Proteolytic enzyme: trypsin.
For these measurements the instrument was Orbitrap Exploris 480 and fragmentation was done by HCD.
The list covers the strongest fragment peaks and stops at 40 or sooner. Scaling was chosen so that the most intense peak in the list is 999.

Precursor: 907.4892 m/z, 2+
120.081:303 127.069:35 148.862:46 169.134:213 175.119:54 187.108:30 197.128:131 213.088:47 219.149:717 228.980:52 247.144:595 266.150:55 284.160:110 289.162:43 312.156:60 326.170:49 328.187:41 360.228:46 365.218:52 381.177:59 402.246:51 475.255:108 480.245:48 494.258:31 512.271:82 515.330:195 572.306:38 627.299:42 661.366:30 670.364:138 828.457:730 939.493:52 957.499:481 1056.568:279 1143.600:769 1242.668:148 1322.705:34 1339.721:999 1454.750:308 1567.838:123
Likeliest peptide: FVIDPVSVEPTDIINR
How sure: 0.99
Modifications: none
Elemental formula: C82H132N20O26
Monoisotopic mass: 1812.9622 Da
Error: +0.9 ppm
Matched intensity: 95%
Cleavages seen: 12 of 15
Fragment matches: 175.119 y1 | 289.162 y2 | 402.246 y3 | 515.330 y4 | 828.457 y7 | 957.499 y8 | 1056.568 y9 | 1143.600 y10 | 1242.668 y11 | 1339.721 y12 | 670.364 y12++ | 1454.750 y13 | 1567.838 y14 | 247.144 b2 | 360.228 b3 | 475.255 b4 | 572.306 b5 | 939.493 y8-H2O | 1322.705 y12-NH3 | 219.149 a2 | 169.134 int. PV-CO | 187.108 int. VS | 197.128 int. PV | 213.088 int. DP | 266.150 int. PVS-H2O | 284.160 int. PVS | 312.156 int. DPV | 326.170 int. IDP | 328.187 int. VID | 512.271 int. PVSVE | 120.081 Imm-F